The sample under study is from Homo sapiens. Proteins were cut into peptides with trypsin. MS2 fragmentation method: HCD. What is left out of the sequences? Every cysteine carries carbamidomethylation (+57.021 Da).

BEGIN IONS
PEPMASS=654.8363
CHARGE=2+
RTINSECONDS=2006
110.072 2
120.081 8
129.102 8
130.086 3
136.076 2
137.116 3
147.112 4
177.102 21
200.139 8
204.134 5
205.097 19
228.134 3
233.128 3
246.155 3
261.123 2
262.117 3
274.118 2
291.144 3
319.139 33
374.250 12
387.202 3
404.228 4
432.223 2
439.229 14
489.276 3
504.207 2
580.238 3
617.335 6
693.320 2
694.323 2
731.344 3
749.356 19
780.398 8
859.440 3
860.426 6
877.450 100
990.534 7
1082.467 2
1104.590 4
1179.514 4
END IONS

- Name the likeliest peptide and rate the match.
  GFNLPYQDARK 0.99

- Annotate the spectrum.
  imm F = 120.081; y(1)-H2O = 129.102; y(1)-NH3 = 130.086; imm Y = 136.076; y(1) = 147.112; a(2) = 177.102; int(NL-CO) = 200.139; b(2) = 205.097; int(NL) = 228.134; int(PY-CO) = 233.128; int(PY) = 261.123; int(FN) = 262.117; a(3) = 291.144; b(3) = 319.139; y(3) = 374.250; a(4) = 404.228; b(4) = 432.223; y(7)++ = 439.229; y(4) = 489.276; int(PYQD) = 504.207; y(5) = 617.335; int(PYQDAR) = 731.344; y(6) = 780.398; y(7)-H2O = 859.440; y(7)-NH3 = 860.426; y(7) = 877.450; y(8) = 990.534

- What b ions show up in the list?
  b2, b3 and b4.

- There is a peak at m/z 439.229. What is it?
  Assignment for m/z 439.229: y(7)++, i.e. the last 7 residues (PYQDARK), charge 2+.

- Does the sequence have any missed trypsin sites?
  The sequence shows 1: after R10.

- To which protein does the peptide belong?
  ATP-binding cassette sub-family F member 1 (ABCF1, Q8NE71), residues 714 to 724.